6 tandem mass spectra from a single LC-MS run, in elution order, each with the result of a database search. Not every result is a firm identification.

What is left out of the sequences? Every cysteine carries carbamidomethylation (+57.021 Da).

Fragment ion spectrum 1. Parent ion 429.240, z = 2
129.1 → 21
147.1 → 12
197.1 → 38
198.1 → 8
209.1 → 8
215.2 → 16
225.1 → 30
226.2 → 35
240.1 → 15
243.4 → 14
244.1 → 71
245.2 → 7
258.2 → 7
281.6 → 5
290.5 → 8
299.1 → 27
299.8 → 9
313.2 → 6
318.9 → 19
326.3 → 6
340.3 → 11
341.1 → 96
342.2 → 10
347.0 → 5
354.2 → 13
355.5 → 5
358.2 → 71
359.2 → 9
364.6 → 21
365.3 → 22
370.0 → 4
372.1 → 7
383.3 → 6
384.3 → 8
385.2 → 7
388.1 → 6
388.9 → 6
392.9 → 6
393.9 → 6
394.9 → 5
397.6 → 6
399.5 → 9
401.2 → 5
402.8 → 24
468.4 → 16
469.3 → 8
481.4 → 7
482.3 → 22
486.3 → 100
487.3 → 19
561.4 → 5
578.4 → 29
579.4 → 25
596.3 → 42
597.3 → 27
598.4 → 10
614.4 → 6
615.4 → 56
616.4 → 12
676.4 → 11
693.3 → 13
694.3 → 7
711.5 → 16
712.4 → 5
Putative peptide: ELEKNPK
Confidence: 0.95
Intensity explained: 49% | Organism: Trypanosoma cruzi
Assignments:
129.1 → 21 [y1-H2O]
147.1 → 12 [y1]
197.1 → 38 [unknown]
198.1 → 8 [unknown]
209.1 → 8 [unknown]
215.2 → 16 [a2]
225.1 → 30 [b2-H2O]
226.2 → 35 [y2-H2O]
240.1 → 15 [unknown]
243.4 → 14 [unknown]
244.1 → 71 [y2]
245.2 → 7 [unknown]
258.2 → 7 [unknown]
281.6 → 5 [unknown]
290.5 → 8 [unknown]
299.1 → 27 [unknown]
299.8 → 9 [unknown]
313.2 → 6 [unknown]
318.9 → 19 [unknown]
326.3 → 6 [unknown]
340.3 → 11 [unknown]
341.1 → 96 [unknown]
342.2 → 10 [unknown]
347.0 → 5 [unknown]
354.2 → 13 [b3-H2O]
355.5 → 5 [unknown]
358.2 → 71 [y3]
359.2 → 9 [y3 M+1]
364.6 → 21 [unknown]
365.3 → 22 [unknown]
370.0 → 4 [unknown]
372.1 → 7 [b3]
383.3 → 6 [unknown]
384.3 → 8 [unknown]
385.2 → 7 [unknown]
388.1 → 6 [unknown]
388.9 → 6 [unknown]
392.9 → 6 [unknown]
393.9 → 6 [unknown]
394.9 → 5 [unknown]
397.6 → 6 [unknown]
399.5 → 9 [unknown]
401.2 → 5 [unknown]
402.8 → 24 [unknown]
468.4 → 16 [unknown]
469.3 → 8 [unknown]
481.4 → 7 [unknown]
482.3 → 22 [b4-H2O]
486.3 → 100 [y4]
487.3 → 19 [y4 M+1]
561.4 → 5 [unknown]
578.4 → 29 [unknown]
579.4 → 25 [unknown]
596.3 → 42 [b5-H2O]
597.3 → 27 [unknown]
598.4 → 10 [unknown]
614.4 → 6 [b5]
615.4 → 56 [y5]
616.4 → 12 [y5 M+1]
676.4 → 11 [unknown]
693.3 → 13 [b6-H2O]
694.3 → 7 [unknown]
711.5 → 16 [b6 or y6-NH3]
712.4 → 5 [unknown]

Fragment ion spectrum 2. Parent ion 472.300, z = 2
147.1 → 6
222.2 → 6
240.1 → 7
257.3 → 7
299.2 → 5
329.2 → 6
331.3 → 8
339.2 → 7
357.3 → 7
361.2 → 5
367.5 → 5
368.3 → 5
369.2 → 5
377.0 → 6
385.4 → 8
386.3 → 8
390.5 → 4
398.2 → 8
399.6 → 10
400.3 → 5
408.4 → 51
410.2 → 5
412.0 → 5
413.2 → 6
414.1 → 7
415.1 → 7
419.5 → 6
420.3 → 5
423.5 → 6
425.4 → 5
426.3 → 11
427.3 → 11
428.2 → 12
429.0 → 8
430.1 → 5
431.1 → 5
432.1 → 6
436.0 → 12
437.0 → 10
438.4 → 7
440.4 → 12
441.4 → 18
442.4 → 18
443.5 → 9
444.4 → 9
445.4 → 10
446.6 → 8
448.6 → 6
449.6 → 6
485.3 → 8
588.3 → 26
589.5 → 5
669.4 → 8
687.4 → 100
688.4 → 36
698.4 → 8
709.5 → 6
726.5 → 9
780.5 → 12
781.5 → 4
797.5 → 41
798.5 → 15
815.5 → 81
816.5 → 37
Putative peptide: KKVEQLAK
Confidence: 0.95
Intensity explained: 59% | Organism: Trypanosoma cruzi
Assignments:
147.1 → 6 [y1]
222.2 → 6 [unknown]
240.1 → 7 [b2-NH3]
257.3 → 7 [b2]
299.2 → 5 [unknown]
329.2 → 6 [unknown]
331.3 → 8 [y3]
339.2 → 7 [b3-NH3]
357.3 → 7 [unknown]
361.2 → 5 [unknown]
367.5 → 5 [unknown]
368.3 → 5 [unknown]
369.2 → 5 [unknown]
377.0 → 6 [unknown]
385.4 → 8 [unknown]
386.3 → 8 [unknown]
390.5 → 4 [unknown]
398.2 → 8 [unknown]
399.6 → 10 [unknown]
400.3 → 5 [unknown]
408.4 → 51 [y7++]
410.2 → 5 [unknown]
412.0 → 5 [unknown]
413.2 → 6 [unknown]
414.1 → 7 [unknown]
415.1 → 7 [unknown]
419.5 → 6 [unknown]
420.3 → 5 [unknown]
423.5 → 6 [unknown]
425.4 → 5 [unknown]
426.3 → 11 [unknown]
427.3 → 11 [unknown]
428.2 → 12 [unknown]
429.0 → 8 [unknown]
430.1 → 5 [unknown]
431.1 → 5 [unknown]
432.1 → 6 [unknown]
436.0 → 12 [unknown]
437.0 → 10 [unknown]
438.4 → 7 [unknown]
440.4 → 12 [unknown]
441.4 → 18 [unknown]
442.4 → 18 [y4-NH3]
443.5 → 9 [unknown]
444.4 → 9 [unknown]
445.4 → 10 [unknown]
446.6 → 8 [unknown]
448.6 → 6 [unknown]
449.6 → 6 [unknown]
485.3 → 8 [b4]
588.3 → 26 [y5]
589.5 → 5 [y5 M+1]
669.4 → 8 [y6-H2O]
687.4 → 100 [y6]
688.4 → 36 [y6 M+1]
698.4 → 8 [unknown]
709.5 → 6 [b6-NH3]
726.5 → 9 [b6]
780.5 → 12 [b7-NH3]
781.5 → 4 [b7-NH3 M+1]
797.5 → 41 [b7]
798.5 → 15 [unknown]
815.5 → 81 [y7]
816.5 → 37 [y7 M+1]

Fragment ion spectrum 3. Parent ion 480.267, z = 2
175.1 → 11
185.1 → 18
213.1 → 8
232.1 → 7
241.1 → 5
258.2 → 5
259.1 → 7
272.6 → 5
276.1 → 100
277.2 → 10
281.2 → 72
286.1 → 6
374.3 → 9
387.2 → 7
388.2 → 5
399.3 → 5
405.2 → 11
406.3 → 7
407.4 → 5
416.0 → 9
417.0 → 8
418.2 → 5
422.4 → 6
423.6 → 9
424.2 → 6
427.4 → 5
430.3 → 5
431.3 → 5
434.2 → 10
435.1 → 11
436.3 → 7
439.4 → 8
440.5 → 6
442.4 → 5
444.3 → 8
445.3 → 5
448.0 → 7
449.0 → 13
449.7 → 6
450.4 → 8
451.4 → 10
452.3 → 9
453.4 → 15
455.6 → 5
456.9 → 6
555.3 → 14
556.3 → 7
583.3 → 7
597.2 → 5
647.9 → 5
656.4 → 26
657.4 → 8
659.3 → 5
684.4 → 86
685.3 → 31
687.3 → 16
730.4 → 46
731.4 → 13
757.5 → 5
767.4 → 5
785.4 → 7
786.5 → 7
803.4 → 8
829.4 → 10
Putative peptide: IVADRETR
Confidence: 0.90
Intensity explained: 61% | Organism: Trypanosoma cruzi
Assignments:
175.1 → 11 [y1]
185.1 → 18 [a2]
213.1 → 8 [b2]
232.1 → 7 [unknown]
241.1 → 5 [unknown]
258.2 → 5 [y2-H2O]
259.1 → 7 [y2-NH3]
272.6 → 5 [unknown]
276.1 → 100 [y2]
277.2 → 10 [unknown]
281.2 → 72 [y4++]
286.1 → 6 [unknown]
374.3 → 9 [y6++]
387.2 → 7 [y3-H2O]
388.2 → 5 [unknown]
399.3 → 5 [b4]
405.2 → 11 [y3]
406.3 → 7 [unknown]
407.4 → 5 [unknown]
416.0 → 9 [unknown]
417.0 → 8 [unknown]
418.2 → 5 [unknown]
422.4 → 6 [unknown]
423.6 → 9 [unknown]
424.2 → 6 [unknown]
427.4 → 5 [unknown]
430.3 → 5 [unknown]
431.3 → 5 [unknown]
434.2 → 10 [unknown]
435.1 → 11 [unknown]
436.3 → 7 [unknown]
439.4 → 8 [unknown]
440.5 → 6 [unknown]
442.4 → 5 [unknown]
444.3 → 8 [unknown]
445.3 → 5 [unknown]
448.0 → 7 [unknown]
449.0 → 13 [unknown]
449.7 → 6 [unknown]
450.4 → 8 [unknown]
451.4 → 10 [unknown]
452.3 → 9 [unknown]
453.4 → 15 [unknown]
455.6 → 5 [unknown]
456.9 → 6 [unknown]
555.3 → 14 [b5]
556.3 → 7 [unknown]
583.3 → 7 [unknown]
597.2 → 5 [unknown]
647.9 → 5 [unknown]
656.4 → 26 [a6]
657.4 → 8 [unknown]
659.3 → 5 [y5-NH3]
684.4 → 86 [b6]
685.3 → 31 [b6 M+1]
687.3 → 16 [unknown]
730.4 → 46 [y6-NH3]
731.4 → 13 [y6-NH3 M+1]
757.5 → 5 [unknown]
767.4 → 5 [b7-H2O]
785.4 → 7 [b7]
786.5 → 7 [unknown]
803.4 → 8 [unknown]
829.4 → 10 [y7-NH3]

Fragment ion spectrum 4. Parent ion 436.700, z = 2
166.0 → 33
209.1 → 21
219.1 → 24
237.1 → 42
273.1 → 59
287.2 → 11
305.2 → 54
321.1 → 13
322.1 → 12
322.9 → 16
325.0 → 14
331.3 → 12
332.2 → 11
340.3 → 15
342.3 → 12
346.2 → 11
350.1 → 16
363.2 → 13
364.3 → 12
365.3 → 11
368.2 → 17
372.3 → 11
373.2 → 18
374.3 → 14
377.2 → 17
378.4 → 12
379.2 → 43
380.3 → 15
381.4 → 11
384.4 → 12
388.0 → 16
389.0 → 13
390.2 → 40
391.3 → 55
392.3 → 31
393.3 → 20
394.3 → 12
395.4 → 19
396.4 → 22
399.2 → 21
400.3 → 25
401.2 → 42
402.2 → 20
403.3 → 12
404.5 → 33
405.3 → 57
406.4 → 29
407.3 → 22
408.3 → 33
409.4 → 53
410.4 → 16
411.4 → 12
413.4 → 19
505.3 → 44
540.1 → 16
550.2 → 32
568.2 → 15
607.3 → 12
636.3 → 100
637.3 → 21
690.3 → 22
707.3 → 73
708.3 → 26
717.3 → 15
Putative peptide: unidentified

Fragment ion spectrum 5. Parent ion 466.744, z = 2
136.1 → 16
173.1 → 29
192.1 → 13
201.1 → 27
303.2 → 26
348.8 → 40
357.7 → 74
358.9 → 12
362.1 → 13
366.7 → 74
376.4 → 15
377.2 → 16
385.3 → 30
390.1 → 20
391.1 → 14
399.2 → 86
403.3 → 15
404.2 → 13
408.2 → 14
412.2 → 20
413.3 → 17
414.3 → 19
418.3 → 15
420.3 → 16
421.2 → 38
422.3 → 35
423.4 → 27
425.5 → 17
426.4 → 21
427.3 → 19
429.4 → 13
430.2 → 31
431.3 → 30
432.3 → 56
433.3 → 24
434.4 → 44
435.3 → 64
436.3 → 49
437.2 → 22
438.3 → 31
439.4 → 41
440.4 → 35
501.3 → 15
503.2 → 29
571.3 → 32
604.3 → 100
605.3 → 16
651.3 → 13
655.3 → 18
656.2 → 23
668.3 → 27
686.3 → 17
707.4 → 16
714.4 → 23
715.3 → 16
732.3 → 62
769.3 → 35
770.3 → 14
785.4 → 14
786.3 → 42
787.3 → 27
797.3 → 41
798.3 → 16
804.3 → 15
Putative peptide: SLQTAEQR
Confidence: 0.95
Intensity explained: 28% | Organism: Trypanosoma cruzi
Assignments:
136.1 → 16 [unknown]
173.1 → 29 [a2]
192.1 → 13 [unknown]
201.1 → 27 [b2]
303.2 → 26 [y2]
348.8 → 40 [unknown]
357.7 → 74 [unknown]
358.9 → 12 [unknown]
362.1 → 13 [unknown]
366.7 → 74 [y6++]
376.4 → 15 [unknown]
377.2 → 16 [unknown]
385.3 → 30 [unknown]
390.1 → 20 [unknown]
391.1 → 14 [unknown]
399.2 → 86 [unknown]
403.3 → 15 [unknown]
404.2 → 13 [unknown]
408.2 → 14 [unknown]
412.2 → 20 [b4-H2O]
413.3 → 17 [unknown]
414.3 → 19 [unknown]
418.3 → 15 [unknown]
420.3 → 16 [unknown]
421.2 → 38 [unknown]
422.3 → 35 [unknown]
423.4 → 27 [unknown]
425.5 → 17 [unknown]
426.4 → 21 [unknown]
427.3 → 19 [unknown]
429.4 → 13 [unknown]
430.2 → 31 [b4]
431.3 → 30 [unknown]
432.3 → 56 [y3]
433.3 → 24 [unknown]
434.4 → 44 [unknown]
435.3 → 64 [unknown]
436.3 → 49 [unknown]
437.2 → 22 [unknown]
438.3 → 31 [unknown]
439.4 → 41 [unknown]
440.4 → 35 [unknown]
501.3 → 15 [b5]
503.2 → 29 [y4]
571.3 → 32 [unknown]
604.3 → 100 [y5]
605.3 → 16 [y5 M+1]
651.3 → 13 [unknown]
655.3 → 18 [unknown]
656.2 → 23 [unknown]
668.3 → 27 [unknown]
686.3 → 17 [unknown]
707.4 → 16 [unknown]
714.4 → 23 [y6-H2O]
715.3 → 16 [unknown]
732.3 → 62 [y6]
769.3 → 35 [unknown]
770.3 → 14 [unknown]
785.4 → 14 [unknown]
786.3 → 42 [unknown]
787.3 → 27 [unknown]
797.3 → 41 [unknown]
798.3 → 16 [unknown]
804.3 → 15 [unknown]

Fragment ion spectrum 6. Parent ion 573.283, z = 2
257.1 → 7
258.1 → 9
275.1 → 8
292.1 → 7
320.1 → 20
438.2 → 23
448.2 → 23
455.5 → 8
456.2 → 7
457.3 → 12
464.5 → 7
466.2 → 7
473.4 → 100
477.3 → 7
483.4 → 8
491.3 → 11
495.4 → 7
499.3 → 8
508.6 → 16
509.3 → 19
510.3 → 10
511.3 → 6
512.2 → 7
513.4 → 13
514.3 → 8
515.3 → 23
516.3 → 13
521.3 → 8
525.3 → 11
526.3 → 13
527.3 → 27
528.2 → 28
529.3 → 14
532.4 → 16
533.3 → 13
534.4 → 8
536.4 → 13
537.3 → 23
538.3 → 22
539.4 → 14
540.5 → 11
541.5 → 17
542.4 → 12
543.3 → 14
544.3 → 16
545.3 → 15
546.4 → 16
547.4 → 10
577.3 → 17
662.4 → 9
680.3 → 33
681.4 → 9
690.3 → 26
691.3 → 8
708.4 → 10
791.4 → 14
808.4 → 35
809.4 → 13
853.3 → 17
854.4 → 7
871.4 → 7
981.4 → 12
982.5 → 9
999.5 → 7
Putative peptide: EAHQELYQK
Confidence: 0.99
Intensity explained: 42% | Organism: Trypanosoma cruzi
Assignments:
257.1 → 7 [y2-H2O]
258.1 → 9 [y2-NH3]
275.1 → 8 [y2]
292.1 → 7 [unknown]
320.1 → 20 [b3-H2O]
438.2 → 23 [y3]
448.2 → 23 [b4-H2O]
455.5 → 8 [unknown]
456.2 → 7 [unknown]
457.3 → 12 [unknown]
464.5 → 7 [unknown]
466.2 → 7 [b4]
473.4 → 100 [y7++]
477.3 → 7 [unknown]
483.4 → 8 [unknown]
491.3 → 11 [unknown]
495.4 → 7 [unknown]
499.3 → 8 [unknown]
508.6 → 16 [unknown]
509.3 → 19 [unknown]
510.3 → 10 [unknown]
511.3 → 6 [unknown]
512.2 → 7 [unknown]
513.4 → 13 [unknown]
514.3 → 8 [unknown]
515.3 → 23 [unknown]
516.3 → 13 [unknown]
521.3 → 8 [unknown]
525.3 → 11 [unknown]
526.3 → 13 [unknown]
527.3 → 27 [unknown]
528.2 → 28 [unknown]
529.3 → 14 [unknown]
532.4 → 16 [unknown]
533.3 → 13 [unknown]
534.4 → 8 [unknown]
536.4 → 13 [unknown]
537.3 → 23 [unknown]
538.3 → 22 [unknown]
539.4 → 14 [unknown]
540.5 → 11 [unknown]
541.5 → 17 [unknown]
542.4 → 12 [unknown]
543.3 → 14 [unknown]
544.3 → 16 [unknown]
545.3 → 15 [unknown]
546.4 → 16 [unknown]
547.4 → 10 [unknown]
577.3 → 17 [b5-H2O]
662.4 → 9 [y5-H2O]
680.3 → 33 [y5]
681.4 → 9 [y5 M+1]
690.3 → 26 [b6-H2O]
691.3 → 8 [unknown]
708.4 → 10 [b6]
791.4 → 14 [y6-NH3]
808.4 → 35 [y6]
809.4 → 13 [y6 M+1]
853.3 → 17 [b7-H2O]
854.4 → 7 [unknown]
871.4 → 7 [b7]
981.4 → 12 [b8-H2O]
982.5 → 9 [unknown]
999.5 → 7 [unknown]

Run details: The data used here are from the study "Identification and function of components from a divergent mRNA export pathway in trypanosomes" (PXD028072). The analysed material came from Trypanosoma cruzi Dm28c. The study looks for protein interactors of the mRNA export factors TcSub2 and TceIF4AIII in Trypanosoma cruzi, to find new parts of the trypanosome mRNA maturation and export machinery. Each bait purification is paired with a wild-type control purification. The sample: strain: Dm28c; treatment: pull-down bait TcSub2. Proteins were subjected to digestion with trypsin. The experiment used LTQ Orbitrap XL ETD as its mass spectrometer. MS2 resolution: low (0.5 m/z tolerance).